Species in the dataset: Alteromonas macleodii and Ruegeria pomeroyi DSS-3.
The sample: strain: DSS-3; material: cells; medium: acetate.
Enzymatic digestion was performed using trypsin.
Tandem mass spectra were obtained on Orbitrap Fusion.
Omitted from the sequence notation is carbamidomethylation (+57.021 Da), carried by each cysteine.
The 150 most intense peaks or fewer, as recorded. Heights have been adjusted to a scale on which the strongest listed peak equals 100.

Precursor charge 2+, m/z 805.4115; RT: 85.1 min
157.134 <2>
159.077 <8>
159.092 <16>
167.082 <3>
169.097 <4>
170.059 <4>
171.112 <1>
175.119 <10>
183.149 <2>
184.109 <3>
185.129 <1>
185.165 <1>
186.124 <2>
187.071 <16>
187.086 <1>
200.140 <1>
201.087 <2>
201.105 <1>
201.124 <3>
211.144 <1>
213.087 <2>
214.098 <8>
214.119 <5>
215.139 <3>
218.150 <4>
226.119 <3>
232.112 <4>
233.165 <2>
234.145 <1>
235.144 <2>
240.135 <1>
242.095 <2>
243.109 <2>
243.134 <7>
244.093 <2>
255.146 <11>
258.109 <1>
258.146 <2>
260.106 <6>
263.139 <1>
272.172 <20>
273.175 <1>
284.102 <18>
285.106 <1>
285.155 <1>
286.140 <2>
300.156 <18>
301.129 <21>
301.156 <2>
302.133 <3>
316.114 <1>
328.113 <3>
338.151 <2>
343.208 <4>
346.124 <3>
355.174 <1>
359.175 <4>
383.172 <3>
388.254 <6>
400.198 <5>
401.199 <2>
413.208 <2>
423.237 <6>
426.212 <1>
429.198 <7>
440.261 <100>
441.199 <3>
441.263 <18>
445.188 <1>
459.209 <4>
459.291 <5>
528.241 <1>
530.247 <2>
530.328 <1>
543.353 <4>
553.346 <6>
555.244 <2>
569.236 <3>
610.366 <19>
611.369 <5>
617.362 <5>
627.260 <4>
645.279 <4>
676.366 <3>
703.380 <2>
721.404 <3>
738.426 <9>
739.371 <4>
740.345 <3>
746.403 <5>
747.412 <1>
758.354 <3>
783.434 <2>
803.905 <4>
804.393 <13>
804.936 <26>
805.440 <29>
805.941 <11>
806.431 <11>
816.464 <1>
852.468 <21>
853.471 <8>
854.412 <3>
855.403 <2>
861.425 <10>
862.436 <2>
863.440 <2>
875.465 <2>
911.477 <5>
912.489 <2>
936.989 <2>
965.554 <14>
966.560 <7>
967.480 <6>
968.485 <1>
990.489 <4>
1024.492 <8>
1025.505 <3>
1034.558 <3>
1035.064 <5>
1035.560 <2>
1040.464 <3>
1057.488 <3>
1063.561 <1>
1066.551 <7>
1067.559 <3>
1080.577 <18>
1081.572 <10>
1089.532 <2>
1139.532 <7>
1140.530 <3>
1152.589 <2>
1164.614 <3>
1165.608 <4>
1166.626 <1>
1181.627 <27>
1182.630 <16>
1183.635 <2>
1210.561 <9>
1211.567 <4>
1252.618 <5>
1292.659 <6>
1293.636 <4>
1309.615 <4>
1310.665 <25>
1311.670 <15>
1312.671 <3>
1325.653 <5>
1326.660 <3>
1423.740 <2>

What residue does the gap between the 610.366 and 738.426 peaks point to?
Difference 128.060, in line with glutamine (Q) (residue mass 128.059).

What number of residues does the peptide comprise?
Residue count: 15.

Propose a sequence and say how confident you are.
DAIETDLNQGIPAPR (prob. 99%)

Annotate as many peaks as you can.
157.134	int. AI-CO
159.077	a2
169.097	int. PA
171.112	int. GI
175.119	y1
183.149	int. IP-CO
185.129	int. AI
187.071	b2
211.144	int. IP
215.139	int. IE-CO
243.109	int. NQ
243.134	int. IE
255.146	y2-NH3
272.172	y2
273.175	y2 isotope
300.156	b3
301.156	b3 isotope
328.113	int. ETD-H2O
343.208	y3
346.124	int. ETD
423.237	y4-NH3
429.198	b4
440.261	y4
441.263	y4 isotope
459.209	int. IETD
530.247	b5
553.346	y5
610.366	y6
611.369	y6 isotope
627.260	b6-H2O
703.380	y13-H2O^2+
721.404	y7-NH3
738.426	y7
740.345	b7-H2O
758.354	b7
852.468	y8
853.471	y8 isotope
965.554	y9
966.560	y9 isotope
1057.488	b10
1063.561	y10-NH3
1080.577	y10
1081.572	y10 isotope
1181.627	y11
1182.630	y11 isotope
1183.635	y11 2nd isotope
1292.659	y12-H2O
1293.636	y12-NH3
1310.665	y12
1311.670	y12 isotope
1312.671	y12 2nd isotope
1423.740	y13
Likely interfering peptide: QMVYVDATCPLVSK, 2+, precursor 805.90. Ions: y2 234.145, b2 260.106, b3 359.175, y5 543.353, y8 875.465, y9 990.489, y11 1252.618